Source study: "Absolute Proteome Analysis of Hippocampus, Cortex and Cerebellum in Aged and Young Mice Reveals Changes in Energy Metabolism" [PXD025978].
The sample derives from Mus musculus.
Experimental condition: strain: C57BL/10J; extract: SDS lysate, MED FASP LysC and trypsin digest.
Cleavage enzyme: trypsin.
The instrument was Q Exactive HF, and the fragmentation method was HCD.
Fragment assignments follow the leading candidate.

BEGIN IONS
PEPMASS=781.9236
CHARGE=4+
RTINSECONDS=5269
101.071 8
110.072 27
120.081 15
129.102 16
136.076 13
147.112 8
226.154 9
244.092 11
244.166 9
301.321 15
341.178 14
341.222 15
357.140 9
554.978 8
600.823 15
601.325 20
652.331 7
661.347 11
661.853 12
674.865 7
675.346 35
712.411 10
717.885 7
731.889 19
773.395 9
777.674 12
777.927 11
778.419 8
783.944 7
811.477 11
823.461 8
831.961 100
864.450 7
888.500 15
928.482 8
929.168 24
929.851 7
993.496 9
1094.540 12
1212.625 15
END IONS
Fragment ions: 101.071 -> Imm-Q | 110.072 -> Imm-H | 129.102 -> y_1-H2O | 136.076 -> Imm-Y | 147.112 -> y_1 | 226.154 -> b_2 | 244.166 -> y_2 | 341.178 -> b_3 | 341.222 -> y_3 | 554.978 -> y_15^3 | 675.346 -> b_12^2 | 712.411 -> y_6 | 731.889 -> b_13^2 | 777.674 -> precursor-NH3^4 | 777.927 -> precursor-NH3^4+i | 811.477 -> y_7 | 823.461 -> y_15-NH3^2 | 831.961 -> y_15^2 | 888.500 -> y_16^2 | 1212.625 -> b_11
Peptide call: KPDPLEIGYQAHLPPESLSQLVSRQPPK, probability 0.90
Modifications: none; Monoisotopic mass: 3123.6717 Da; Precursor error: -2.0 ppm; Share of listed intensity explained: 62%; From protein: Protein bassoon (Bsn, O88737); Location: 2771-2798; Species: Mus musculus; Measured neutral mass: 3123.665 Da